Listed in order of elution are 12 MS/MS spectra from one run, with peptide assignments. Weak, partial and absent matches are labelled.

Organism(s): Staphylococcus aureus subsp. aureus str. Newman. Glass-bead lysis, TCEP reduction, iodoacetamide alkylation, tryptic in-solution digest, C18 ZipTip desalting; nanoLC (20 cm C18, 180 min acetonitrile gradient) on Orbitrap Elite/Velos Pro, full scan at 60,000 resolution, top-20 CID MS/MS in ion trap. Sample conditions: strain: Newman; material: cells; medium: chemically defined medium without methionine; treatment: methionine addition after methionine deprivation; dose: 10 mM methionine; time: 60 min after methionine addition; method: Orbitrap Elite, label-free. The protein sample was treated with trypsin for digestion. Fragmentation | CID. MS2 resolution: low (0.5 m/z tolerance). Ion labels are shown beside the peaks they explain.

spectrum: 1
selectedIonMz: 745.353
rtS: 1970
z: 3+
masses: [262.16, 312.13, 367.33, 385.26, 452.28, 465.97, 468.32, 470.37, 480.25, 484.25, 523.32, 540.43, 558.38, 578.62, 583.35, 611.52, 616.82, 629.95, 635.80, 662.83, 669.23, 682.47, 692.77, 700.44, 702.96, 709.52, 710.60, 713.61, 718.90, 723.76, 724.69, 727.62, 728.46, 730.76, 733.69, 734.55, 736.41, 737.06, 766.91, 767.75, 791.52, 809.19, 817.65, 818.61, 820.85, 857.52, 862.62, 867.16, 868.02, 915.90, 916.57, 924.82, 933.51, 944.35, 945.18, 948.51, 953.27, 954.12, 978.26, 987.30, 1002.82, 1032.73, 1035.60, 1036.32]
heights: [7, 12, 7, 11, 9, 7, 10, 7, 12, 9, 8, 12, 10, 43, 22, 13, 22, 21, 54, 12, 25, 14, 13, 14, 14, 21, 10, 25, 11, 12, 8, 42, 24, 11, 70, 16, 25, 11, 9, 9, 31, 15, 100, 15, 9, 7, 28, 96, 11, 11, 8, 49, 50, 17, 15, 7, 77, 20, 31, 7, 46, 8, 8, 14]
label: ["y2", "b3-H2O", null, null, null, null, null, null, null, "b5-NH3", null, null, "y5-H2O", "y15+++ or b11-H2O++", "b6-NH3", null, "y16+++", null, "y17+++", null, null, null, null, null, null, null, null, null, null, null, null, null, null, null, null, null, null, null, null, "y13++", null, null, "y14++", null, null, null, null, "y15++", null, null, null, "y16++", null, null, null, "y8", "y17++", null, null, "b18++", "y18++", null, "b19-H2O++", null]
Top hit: ETVGNVTDNKN(+0.98)LENEGKEDK
Probability correct: 0.25
Lower-ranked matches: ETVGN(+0.98)VTDNKNLENEGKEDK [0.25]; ETVGNVTDN(+0.98)KNLENEGKEDK [0.20]; ETVGNVTDNKNLEN(+0.98)EGKEDK [0.10]; other [0.20]
These differ only in where the modification sits.
Measured neutral mass: 2233.037 Da

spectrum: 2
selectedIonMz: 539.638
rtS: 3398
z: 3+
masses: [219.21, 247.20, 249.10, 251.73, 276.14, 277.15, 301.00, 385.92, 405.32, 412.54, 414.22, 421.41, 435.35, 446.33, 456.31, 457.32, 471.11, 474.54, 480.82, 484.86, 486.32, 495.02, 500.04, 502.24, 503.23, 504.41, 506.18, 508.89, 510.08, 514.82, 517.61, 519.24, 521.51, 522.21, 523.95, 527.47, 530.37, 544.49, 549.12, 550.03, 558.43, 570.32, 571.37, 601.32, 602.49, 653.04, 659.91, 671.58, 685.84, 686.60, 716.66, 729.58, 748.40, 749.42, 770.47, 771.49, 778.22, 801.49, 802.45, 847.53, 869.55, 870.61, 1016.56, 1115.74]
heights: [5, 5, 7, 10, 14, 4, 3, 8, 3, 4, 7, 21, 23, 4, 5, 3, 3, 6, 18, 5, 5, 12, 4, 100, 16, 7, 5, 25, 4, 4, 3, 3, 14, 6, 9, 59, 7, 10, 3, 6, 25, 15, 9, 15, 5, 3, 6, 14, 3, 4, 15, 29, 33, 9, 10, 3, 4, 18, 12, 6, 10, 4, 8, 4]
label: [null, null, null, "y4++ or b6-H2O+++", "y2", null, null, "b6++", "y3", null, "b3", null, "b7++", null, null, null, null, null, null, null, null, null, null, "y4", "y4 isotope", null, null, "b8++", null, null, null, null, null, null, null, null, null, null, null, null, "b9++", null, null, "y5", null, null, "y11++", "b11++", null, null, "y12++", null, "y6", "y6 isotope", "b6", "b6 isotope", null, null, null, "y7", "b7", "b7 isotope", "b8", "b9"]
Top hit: (+57.02)-KLDKEVVFVPETR
Probability correct: 0.60
Lower-ranked matches: K(+57.02)LDKEVVFVPETR [0.25]
These differ only in where the modification sits.
Taxon: Staphylococcus aureus
Measured neutral mass: 1615.892 Da

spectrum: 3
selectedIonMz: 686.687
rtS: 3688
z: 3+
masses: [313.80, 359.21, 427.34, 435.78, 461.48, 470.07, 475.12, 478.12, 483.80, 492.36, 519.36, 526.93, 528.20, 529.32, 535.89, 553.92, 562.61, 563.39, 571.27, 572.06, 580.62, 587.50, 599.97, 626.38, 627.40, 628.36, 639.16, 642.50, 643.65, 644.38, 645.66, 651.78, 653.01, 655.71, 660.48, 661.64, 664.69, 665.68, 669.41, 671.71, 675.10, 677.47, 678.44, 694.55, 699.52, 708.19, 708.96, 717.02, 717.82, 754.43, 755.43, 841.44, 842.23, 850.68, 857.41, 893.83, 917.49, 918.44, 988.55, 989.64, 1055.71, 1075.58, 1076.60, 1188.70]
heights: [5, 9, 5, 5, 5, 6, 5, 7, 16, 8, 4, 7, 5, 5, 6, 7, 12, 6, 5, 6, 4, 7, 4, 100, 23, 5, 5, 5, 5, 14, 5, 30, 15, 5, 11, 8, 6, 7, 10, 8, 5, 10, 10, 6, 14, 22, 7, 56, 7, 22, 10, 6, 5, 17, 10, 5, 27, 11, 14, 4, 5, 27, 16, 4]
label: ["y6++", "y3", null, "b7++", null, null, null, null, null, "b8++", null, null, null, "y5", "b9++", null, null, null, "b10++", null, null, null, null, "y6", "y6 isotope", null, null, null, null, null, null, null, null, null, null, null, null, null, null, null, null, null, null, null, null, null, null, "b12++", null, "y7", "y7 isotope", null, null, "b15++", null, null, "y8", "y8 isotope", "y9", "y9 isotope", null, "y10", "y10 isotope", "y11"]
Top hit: M(+15.99)KE(-18.01)QLNQLSAYQPGLSPR
Probability correct: 0.85
Lower-ranked matches: other [0.15]
Bond coverage: 8 of 17
Taxon: Staphylococcus aureus
Measured neutral mass: 2057.039 Da
Order taken from the database: M1-Q7, G14-L15, S16-R18

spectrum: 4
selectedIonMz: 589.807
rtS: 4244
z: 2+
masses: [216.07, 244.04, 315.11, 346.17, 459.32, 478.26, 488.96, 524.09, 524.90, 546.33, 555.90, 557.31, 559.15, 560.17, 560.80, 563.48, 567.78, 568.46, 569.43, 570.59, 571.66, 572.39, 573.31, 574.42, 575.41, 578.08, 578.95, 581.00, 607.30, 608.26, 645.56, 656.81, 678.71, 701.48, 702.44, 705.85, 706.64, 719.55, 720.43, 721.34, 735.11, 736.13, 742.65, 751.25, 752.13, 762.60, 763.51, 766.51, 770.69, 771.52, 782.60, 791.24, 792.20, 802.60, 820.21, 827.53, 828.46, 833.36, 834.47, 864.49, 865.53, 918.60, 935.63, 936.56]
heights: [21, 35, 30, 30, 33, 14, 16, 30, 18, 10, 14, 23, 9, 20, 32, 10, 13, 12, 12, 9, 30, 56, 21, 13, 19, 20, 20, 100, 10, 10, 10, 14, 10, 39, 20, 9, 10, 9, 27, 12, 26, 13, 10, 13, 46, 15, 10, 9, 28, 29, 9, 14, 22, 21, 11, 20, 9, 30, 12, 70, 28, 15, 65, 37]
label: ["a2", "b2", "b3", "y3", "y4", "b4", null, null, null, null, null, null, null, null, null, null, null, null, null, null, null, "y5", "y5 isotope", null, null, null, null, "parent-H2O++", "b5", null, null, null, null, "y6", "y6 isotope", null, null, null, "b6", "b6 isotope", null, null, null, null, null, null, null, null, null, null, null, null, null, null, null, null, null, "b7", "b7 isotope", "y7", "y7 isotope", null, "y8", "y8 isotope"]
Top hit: (+57.02)-DAAYEIIQAK
Probability correct: 0.60
Lower-ranked matches: D(+57.02)AAYEIIQAK [0.10]; other [0.30]
These differ only in where the modification sits.
Measured neutral mass: 1177.599 Da

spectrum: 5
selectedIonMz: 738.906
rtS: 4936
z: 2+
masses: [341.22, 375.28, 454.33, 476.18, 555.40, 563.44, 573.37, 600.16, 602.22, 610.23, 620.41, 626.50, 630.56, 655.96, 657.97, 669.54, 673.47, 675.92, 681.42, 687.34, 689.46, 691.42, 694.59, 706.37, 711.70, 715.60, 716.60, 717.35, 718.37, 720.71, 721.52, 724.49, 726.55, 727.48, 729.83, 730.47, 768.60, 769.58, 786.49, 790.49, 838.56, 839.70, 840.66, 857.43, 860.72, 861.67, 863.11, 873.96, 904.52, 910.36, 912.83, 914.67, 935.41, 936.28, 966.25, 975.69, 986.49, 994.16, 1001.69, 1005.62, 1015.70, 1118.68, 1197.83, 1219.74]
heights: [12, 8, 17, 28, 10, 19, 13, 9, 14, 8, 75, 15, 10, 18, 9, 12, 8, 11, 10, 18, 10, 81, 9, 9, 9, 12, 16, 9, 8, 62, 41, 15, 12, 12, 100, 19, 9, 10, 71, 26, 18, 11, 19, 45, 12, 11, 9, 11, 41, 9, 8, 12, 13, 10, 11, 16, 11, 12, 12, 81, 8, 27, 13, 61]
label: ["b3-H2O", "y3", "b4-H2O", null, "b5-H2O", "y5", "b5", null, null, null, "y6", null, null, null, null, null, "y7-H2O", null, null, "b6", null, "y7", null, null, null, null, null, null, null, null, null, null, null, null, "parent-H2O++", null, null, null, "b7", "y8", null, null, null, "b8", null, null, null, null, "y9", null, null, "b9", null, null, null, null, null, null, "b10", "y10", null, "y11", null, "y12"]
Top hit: (+57.02)-SLTITNVAGSTLSR
Probability correct: 0.65
Lower-ranked matches: other [0.35]
Measured neutral mass: 1475.797 Da

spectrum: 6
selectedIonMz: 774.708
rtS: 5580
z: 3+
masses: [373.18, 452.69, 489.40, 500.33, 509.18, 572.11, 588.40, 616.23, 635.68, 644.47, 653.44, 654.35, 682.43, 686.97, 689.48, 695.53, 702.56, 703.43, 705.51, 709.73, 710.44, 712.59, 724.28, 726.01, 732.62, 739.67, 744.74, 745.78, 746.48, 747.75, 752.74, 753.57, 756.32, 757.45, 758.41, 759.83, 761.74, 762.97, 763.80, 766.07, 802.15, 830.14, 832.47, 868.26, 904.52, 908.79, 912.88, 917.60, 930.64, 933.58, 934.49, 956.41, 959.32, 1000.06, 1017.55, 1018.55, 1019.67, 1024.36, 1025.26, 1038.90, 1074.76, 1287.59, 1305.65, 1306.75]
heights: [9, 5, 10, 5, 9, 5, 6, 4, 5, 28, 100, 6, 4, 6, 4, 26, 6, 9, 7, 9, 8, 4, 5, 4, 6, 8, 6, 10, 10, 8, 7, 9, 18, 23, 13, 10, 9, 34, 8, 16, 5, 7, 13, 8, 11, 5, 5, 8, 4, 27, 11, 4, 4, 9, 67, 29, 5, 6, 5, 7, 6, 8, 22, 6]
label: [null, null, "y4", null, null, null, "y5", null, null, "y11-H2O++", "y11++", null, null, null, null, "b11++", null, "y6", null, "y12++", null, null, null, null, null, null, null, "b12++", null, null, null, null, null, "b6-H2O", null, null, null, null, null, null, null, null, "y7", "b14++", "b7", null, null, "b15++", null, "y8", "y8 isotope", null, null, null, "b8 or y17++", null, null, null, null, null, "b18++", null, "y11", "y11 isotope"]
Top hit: C(+57.02)KPIFEELPGW(+31.99)TEDVTNVR
Probability correct: 0.85
Lower-ranked matches: other [0.15]
Bond coverage: 8 of 18
Taxon: Staphylococcus aureus
Measured neutral mass: 2321.102 Da
Order taken from the database: C1-E7, P9-W11, T16-V18

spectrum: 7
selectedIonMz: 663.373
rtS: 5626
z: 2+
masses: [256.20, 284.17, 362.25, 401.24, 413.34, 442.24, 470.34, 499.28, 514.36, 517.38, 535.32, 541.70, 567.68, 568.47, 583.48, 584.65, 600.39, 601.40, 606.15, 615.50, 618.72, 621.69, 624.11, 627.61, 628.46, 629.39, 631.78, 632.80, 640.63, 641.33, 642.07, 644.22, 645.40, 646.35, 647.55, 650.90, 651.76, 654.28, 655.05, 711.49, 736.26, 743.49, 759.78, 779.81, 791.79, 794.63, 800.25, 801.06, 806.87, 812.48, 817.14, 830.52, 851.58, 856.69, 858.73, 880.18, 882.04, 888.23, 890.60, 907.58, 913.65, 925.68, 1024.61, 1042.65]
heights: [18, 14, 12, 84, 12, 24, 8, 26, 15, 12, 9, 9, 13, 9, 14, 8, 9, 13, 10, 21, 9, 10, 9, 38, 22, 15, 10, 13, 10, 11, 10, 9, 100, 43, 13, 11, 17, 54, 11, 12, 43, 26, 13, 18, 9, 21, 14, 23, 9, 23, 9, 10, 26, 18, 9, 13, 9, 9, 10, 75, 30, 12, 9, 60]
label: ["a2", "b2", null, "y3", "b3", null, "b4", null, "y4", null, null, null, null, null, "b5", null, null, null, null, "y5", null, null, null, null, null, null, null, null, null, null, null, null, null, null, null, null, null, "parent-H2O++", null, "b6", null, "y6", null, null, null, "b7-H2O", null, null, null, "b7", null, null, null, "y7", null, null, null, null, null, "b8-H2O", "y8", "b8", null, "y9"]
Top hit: (+57.02)-ILEGLQTLPER
Probability correct: 0.70
Lower-ranked matches: other [0.30]
Measured neutral mass: 1324.731 Da

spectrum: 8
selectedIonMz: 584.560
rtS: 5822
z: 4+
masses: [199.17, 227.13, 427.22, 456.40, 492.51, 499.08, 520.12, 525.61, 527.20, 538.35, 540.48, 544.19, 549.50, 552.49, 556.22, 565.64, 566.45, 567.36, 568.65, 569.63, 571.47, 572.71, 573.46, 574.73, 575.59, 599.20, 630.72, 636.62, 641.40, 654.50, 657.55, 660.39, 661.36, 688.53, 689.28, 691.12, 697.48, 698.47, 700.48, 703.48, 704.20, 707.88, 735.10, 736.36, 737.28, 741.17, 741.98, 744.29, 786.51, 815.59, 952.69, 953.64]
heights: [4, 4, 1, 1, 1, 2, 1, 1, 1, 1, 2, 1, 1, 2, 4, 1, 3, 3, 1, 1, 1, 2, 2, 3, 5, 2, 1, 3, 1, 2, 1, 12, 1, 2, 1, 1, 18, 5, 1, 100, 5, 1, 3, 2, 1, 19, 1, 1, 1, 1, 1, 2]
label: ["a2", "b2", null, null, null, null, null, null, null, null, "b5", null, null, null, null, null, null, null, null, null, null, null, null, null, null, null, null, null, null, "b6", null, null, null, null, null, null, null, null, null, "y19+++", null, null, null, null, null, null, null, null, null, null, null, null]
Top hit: ILEAINP(+15.99)EKDVDGFHPINIGK
Probability correct: 0.45
Lower-ranked matches: ILEAINPEKDVDGFH(+15.99)PINIGK [0.10]; ILEAINPEKDVDGFHP(+15.99)INIGK [0.10]; other [0.35]
These differ only in where the modification sits.
Measured neutral mass: 2334.211 Da

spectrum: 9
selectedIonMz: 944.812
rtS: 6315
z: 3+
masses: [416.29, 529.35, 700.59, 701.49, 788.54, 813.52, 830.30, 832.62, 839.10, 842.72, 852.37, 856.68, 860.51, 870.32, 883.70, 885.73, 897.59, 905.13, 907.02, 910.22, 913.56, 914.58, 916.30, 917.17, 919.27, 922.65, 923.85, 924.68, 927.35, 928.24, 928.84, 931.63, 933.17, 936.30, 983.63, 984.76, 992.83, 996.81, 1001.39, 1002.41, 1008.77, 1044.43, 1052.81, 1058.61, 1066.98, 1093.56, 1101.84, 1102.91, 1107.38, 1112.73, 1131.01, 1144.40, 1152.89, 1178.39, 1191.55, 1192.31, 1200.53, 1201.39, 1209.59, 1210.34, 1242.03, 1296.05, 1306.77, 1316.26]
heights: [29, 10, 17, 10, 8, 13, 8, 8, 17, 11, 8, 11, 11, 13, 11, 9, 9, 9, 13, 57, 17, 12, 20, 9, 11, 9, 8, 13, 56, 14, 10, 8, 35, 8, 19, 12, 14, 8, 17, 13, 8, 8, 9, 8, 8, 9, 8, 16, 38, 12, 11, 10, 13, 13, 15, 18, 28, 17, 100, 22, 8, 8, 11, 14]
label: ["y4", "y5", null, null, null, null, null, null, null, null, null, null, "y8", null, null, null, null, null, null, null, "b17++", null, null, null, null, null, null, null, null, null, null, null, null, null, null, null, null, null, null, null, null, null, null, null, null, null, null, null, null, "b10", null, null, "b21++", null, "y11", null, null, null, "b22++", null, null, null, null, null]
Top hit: EIANQVLDTKAETVEALM(+15.99)ETTLPN(+0.98)GK
Probability correct: 0.30
Lower-ranked matches: other [0.70]
Measured neutral mass: 2831.414 Da

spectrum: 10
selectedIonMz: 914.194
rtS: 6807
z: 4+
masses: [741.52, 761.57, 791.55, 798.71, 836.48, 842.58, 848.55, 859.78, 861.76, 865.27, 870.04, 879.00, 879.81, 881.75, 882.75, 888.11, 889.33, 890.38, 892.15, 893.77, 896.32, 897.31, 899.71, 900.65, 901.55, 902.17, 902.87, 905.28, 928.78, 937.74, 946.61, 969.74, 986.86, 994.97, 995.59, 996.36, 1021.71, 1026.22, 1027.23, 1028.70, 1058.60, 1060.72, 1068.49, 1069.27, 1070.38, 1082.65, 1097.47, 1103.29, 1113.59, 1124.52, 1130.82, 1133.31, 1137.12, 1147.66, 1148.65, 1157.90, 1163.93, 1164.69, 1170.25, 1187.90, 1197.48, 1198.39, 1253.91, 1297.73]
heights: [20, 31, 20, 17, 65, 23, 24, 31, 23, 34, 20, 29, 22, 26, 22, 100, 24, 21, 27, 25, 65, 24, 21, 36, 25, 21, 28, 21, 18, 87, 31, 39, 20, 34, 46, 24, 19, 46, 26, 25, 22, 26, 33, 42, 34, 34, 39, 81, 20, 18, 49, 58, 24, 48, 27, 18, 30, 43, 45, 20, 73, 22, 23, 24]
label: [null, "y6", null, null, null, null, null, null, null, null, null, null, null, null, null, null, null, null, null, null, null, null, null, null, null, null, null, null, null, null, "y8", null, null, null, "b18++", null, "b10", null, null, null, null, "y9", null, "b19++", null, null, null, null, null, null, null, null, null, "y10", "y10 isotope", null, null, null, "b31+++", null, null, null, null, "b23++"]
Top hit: SIEAHPN(+0.98)ATVQFNHEVVDFEQLSNGQWEVTVK
Probability correct: 0.40
Lower-ranked matches: SIEAHPNATVQFN(+0.98)HEVVDFEQLSNGQWEVTVK [0.20]; SIEAHPNATVQ(+0.98)FNHEVVDFEQLSNGQWEVTVK [0.15]; SIEAHPNATVQFNHEVVDFEQ(+0.98)LSNGQWEVTVK [0.10]; other [0.15]
These differ only in where the modification sits.
Taxon: Staphylococcus aureus
Measured neutral mass: 3652.747 Da

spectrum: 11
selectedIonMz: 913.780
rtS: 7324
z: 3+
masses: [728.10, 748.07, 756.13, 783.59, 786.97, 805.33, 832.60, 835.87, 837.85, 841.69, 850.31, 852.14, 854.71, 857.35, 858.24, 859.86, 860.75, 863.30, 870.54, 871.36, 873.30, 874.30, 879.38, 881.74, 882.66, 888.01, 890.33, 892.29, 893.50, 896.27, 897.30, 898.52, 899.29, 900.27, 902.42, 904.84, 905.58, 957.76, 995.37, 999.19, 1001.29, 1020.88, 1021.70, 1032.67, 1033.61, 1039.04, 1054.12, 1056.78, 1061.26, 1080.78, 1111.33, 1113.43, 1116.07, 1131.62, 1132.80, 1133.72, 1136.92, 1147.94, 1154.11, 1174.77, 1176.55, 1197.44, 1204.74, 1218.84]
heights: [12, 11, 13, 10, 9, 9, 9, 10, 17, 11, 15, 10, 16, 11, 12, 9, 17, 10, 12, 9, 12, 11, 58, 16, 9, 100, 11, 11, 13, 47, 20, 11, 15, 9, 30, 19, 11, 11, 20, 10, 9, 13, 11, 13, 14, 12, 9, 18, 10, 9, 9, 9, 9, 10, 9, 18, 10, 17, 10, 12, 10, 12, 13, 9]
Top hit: no peptide assigned
Measured neutral mass: 2738.318 Da

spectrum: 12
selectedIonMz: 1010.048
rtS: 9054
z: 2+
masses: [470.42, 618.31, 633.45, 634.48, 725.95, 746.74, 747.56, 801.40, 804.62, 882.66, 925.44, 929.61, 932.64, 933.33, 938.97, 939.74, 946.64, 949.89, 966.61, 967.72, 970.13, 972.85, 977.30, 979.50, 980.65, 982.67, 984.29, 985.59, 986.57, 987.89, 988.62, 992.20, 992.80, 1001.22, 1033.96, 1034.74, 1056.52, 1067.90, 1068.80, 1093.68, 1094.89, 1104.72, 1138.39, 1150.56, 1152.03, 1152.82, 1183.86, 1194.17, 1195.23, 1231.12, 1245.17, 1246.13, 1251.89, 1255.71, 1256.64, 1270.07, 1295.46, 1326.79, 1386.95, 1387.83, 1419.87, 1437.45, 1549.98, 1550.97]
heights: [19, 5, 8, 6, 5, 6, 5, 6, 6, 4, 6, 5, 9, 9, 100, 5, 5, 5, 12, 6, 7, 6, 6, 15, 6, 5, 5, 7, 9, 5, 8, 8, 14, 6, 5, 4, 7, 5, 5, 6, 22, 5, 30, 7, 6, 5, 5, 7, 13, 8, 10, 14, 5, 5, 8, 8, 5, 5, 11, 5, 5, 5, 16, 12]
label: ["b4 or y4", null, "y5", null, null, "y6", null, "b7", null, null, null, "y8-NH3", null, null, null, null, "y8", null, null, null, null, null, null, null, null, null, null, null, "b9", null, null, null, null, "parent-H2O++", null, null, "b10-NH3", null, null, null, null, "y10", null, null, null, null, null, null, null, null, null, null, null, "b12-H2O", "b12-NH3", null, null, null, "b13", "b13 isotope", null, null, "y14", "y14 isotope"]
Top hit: (+57.02)-ILDAMEANASSILYPILK
Probability correct: 0.70
Lower-ranked matches: ILDAME(+57.02)ANASSILYPILK [0.05]; other [0.25]
These differ only in where the modification sits.
Measured neutral mass: 2018.081 Da